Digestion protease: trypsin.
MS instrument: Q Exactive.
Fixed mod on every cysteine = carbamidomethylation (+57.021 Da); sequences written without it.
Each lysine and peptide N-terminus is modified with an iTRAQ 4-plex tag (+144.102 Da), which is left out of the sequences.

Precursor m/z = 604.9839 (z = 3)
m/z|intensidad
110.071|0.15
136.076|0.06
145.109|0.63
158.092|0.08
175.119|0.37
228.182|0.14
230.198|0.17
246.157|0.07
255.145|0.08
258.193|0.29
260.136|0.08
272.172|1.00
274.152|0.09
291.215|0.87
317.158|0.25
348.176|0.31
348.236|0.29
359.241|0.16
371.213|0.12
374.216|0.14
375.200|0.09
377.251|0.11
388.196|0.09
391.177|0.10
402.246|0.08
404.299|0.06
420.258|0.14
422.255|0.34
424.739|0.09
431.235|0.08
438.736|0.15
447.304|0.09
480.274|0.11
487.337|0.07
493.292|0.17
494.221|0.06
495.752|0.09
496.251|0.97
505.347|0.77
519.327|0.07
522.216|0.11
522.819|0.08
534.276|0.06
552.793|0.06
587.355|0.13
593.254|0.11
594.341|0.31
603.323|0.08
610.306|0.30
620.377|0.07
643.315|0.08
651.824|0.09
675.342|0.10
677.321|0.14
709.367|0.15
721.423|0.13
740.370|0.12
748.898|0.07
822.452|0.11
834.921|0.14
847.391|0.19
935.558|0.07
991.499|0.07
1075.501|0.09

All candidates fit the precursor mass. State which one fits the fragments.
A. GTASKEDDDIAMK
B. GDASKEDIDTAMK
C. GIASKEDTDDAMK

Select B (GDASKEDIDTAMK). b and y ions that find a matching peak: 4 for A, 15 for B and 4 for C.

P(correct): 99%
Ion assignments: 496.251 b7^2, 291.215 y1, 145.109 intact tag, 422.255 y2, 594.341 y4, 610.306 b9^2, 317.158 b2, 493.292 y3, 709.367 y5, 438.736 b6^2, 374.216 b5^2, 822.452 y6, 388.196 b3, 651.824 b10-18^2, 748.898 y11^2, 991.499 b7, 552.793 b8^2